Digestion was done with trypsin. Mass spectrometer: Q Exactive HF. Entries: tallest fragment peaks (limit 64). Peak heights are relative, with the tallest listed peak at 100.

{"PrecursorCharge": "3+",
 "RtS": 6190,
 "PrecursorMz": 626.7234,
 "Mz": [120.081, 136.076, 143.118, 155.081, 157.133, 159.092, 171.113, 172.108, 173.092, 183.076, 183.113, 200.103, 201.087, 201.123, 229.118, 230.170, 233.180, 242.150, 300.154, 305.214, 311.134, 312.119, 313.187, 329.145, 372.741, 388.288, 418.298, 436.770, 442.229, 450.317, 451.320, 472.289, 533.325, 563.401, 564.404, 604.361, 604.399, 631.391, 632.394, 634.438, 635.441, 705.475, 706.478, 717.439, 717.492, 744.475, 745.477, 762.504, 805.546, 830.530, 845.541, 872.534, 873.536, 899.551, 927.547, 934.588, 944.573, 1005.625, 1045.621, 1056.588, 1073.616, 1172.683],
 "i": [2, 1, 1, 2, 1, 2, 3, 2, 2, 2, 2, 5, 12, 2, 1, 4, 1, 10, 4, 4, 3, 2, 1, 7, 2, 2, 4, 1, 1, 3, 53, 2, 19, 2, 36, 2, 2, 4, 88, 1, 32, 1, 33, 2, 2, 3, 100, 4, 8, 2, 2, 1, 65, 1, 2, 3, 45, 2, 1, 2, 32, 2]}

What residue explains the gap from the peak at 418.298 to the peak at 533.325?
Spacing 115.027 -> aspartate (D), residue mass 115.027.

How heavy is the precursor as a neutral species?
First m/z − 1.00728, then × 3: 1877.148 Da.

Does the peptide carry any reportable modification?
Yes - a TMTpro tag on the N-terminus and a TMTpro tag on K12.

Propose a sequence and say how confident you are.
(tmtpro)-IDVLQAEVAALK(tmtpro) (confidence 99%)

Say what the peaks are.
ion	m/z
y1	451.320
y2	564.404
y3	635.441
y4	706.478
y5	805.546
y6	934.588
y7	1005.625
b1	418.298
b2	533.325
b3	632.394
b4	745.477
b5	873.536
b6	944.573
b7	1073.616
b8	1172.683
b6-NH3	927.547
b7-NH3	1056.588
a3	604.399
a5	845.541
a7	1045.621
VA-CO internal	143.118
VA internal	171.113
QA-CO internal	172.108
AE-CO internal	173.092
AE-H2O internal	183.076
QA internal	200.103
AE internal	201.087
EV-CO internal	201.123
EV internal	229.118
LQ internal	242.150
AEV internal	300.154
QAE-H2O internal	311.134
LQA internal	313.187
QAE internal	329.145
LQAE internal	442.229
whole tag	305.214

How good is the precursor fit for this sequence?
0.0 ppm, based on a calculated m/z of 626.7234.

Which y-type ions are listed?
y1, y2, y3, y4, y5, y6 and y7.

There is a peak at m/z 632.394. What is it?
m/z 632.394 is assigned as b3, that is, the first 3 residues (IDV), charge 1+.

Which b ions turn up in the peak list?
b1, b2, b3, b4, b5, b6, b7 and b8.